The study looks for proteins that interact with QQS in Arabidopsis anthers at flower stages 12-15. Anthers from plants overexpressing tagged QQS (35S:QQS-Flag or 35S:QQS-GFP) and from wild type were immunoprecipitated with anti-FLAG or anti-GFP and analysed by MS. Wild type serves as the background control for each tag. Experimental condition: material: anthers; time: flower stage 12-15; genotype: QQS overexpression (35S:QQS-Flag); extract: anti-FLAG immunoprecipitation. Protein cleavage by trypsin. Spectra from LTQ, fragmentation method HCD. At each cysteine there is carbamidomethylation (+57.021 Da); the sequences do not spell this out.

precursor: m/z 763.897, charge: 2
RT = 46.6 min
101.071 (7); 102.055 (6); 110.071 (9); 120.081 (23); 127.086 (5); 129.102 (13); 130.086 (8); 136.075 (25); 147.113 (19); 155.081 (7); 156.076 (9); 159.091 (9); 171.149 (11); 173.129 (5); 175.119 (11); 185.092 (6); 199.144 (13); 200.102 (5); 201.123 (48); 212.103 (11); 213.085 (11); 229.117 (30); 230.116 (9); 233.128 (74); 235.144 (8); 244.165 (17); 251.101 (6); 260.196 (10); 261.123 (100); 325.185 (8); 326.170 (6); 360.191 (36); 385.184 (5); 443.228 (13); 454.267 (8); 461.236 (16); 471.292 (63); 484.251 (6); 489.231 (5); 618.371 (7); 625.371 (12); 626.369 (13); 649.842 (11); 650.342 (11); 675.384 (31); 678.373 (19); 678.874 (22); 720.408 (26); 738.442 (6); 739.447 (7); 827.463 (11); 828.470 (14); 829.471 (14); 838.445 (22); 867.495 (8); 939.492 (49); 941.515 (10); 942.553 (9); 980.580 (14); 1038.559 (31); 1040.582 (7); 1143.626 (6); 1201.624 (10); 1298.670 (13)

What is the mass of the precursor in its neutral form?
Computed: 1525.779 Da. Method: (m/z − 1.00728) × 2.

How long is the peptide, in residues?
It has 13 residues.

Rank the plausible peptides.
VEPYVTYGFPNLK (99%)

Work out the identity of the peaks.
immonium E	102.06
immonium F	120.08
y1-H2O	129.10
y1-NH3	130.09
immonium Y	136.08
y1	147.11
a2	201.12
b2	229.12
y2	260.20
PNL internal	325.19
b3	326.17
PYV internal	360.19
y4-NH3	454.27
a4	461.24
y4	471.29
b4	489.23
y11 2+	649.84
y11 2+ isotope	650.34
y6	675.38
y7	838.45
y8	939.49
y9	1038.56
y10	1201.62
y11	1298.67

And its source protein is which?
Large ribosomal subunit protein uL30y (RPL7B, P60040), residues 130 to 142.

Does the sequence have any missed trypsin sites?
None were missed.

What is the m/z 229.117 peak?
It is b2 at m/z 229.117: the first 2 residues (VE), charge 1+.